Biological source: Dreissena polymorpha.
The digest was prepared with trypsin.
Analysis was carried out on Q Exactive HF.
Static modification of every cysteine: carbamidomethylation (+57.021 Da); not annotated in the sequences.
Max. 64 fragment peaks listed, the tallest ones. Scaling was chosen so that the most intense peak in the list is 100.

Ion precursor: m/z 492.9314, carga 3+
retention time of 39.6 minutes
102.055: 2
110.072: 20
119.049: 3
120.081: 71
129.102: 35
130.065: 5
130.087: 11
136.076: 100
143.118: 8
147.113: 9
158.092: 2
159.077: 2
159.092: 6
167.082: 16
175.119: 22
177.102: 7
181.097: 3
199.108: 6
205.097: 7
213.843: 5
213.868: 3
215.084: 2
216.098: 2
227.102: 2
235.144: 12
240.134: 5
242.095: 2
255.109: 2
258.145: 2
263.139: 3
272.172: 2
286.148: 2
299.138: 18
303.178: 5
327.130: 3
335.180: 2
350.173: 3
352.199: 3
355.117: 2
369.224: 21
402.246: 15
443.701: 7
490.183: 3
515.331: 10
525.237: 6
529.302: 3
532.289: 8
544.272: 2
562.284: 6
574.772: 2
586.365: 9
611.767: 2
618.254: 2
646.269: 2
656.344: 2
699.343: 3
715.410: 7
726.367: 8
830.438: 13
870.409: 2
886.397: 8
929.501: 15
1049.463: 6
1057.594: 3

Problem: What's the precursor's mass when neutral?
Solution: Applying (m/z − 1.00728) × 3 yields 1475.772 Da.

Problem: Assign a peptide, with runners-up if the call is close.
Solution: FGSQKVDEALVQR
Estimated confidence: secure, 99%

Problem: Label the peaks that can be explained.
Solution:
  102.055 Imm-E
  120.081 Imm-F
  158.092 y1-NH3
  175.119 y1
  177.102 a2
  205.097 b2
  286.148 y2-NH3
  303.178 y2
  402.246 y3
  515.331 y4
  529.302 y9++
  586.365 y5
  715.410 y6
  830.438 y7
  929.501 y8
  1057.594 y9

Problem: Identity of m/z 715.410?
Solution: At m/z 715.410: y6, corresponding to the last 6 residues (EALVQR), charge 1+.

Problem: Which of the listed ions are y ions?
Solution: y1, y2, y3, y4, y5, y6, y7, y8 and y9.

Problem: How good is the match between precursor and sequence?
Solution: Expected m/z 492.9317; deviation -0.6 ppm.